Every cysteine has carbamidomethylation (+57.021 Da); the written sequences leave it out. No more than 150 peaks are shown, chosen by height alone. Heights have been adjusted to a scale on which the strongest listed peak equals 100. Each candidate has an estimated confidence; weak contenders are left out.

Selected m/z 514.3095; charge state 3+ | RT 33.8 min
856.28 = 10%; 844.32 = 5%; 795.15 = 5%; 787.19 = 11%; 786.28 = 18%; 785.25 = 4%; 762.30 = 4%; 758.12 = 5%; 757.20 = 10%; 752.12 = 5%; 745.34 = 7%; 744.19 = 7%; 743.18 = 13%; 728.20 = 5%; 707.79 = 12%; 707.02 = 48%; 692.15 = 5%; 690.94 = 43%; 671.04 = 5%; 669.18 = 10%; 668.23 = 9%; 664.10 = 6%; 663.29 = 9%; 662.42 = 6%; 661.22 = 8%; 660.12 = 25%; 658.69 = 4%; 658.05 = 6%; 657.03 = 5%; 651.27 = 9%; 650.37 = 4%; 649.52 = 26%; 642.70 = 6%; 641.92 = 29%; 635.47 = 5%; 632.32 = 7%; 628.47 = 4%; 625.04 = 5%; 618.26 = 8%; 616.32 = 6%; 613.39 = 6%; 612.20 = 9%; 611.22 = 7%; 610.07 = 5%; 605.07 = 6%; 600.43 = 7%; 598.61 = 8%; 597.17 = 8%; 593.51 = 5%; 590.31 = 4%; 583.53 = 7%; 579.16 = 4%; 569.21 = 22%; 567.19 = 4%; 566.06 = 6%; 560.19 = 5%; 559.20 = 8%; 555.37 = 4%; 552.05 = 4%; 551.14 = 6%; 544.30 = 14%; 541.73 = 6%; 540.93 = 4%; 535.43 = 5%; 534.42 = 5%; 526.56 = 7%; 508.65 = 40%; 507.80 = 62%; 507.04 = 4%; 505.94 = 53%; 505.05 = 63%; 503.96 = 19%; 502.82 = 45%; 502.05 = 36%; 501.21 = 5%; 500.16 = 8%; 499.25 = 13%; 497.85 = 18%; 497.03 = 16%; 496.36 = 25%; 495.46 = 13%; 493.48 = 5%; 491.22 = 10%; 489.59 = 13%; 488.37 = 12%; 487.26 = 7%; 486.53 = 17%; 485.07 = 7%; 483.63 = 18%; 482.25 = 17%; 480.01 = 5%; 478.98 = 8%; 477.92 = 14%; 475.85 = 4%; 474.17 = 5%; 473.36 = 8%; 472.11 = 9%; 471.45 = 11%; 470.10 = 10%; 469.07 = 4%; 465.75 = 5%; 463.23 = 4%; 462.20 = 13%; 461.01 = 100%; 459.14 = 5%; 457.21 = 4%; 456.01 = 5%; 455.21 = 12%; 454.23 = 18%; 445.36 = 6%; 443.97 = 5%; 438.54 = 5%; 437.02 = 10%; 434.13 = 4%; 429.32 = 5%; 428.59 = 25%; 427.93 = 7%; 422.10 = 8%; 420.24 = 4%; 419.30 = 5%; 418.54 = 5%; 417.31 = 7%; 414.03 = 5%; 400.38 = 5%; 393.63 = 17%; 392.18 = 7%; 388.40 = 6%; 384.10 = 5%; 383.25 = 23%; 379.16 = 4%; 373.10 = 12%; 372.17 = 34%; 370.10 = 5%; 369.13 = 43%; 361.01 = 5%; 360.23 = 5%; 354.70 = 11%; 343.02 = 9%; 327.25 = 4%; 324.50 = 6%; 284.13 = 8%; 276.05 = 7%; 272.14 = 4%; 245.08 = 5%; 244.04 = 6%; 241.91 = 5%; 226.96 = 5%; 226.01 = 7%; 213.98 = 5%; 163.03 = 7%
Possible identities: {"KPEVPPPKVPEVPK": "99%"}
Chemical formula: C73H121N17O19; Cleavages seen: 4 of 13; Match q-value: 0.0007; Precursor neutral mass: 1539.907 Da; Stretches of unproven order: P2-V4, P5-K8, P10-K14
Ion assignments: {"707.02": "y13(2+)", "649.52": "b12(2+) or y12-18(2+)", "569.21": "y5", "454.23": "b4", "544.30": "y10(2+)", "668.23": "y6"}

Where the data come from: Proteins were cut into peptides with trypsin. These are CID spectra. Fragment masses are of low resolution, good to about 0.5 m/z.